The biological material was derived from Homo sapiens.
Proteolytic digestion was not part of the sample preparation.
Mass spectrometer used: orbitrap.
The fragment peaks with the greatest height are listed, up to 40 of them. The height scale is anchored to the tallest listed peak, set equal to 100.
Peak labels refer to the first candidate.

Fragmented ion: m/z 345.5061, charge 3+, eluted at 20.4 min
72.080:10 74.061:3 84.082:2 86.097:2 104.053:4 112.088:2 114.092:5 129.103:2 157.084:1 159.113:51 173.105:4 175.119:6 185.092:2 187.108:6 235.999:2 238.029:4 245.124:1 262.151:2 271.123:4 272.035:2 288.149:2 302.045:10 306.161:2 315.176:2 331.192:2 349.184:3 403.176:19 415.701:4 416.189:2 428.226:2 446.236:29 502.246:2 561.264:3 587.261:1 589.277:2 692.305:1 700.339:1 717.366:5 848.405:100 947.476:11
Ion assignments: 72.080 Imm-V; 104.053 Imm-M; 112.088 Imm-R-NH3; 159.113 a_2; 175.119 y_1; 185.092 internal-PS; 187.108 b_2; 245.124 y_2-NH3; 262.151 y_2; 288.149 internal-MR; 349.184 y_3; 403.176 internal-MRD; 415.701 y_7-H2O^2; 416.189 y_7-NH3^2; 428.226 y_4-H2O; 446.236 y_4; 502.246 internal-VMRD; 561.264 y_5; 589.277 b_5; 700.339 y_6-NH3; 717.366 y_6; 848.405 y_7; 947.476 y_8
Match: SVMRDPSSR
Reliability: confident
Modifications: none
Formula: C40H71N15O15S
Matched intensity: 84%
Cleavages seen: 8 of 8
From protein: DNA replication licensing factor MCM5 (MCM5, P33992)
Species: Homo sapiens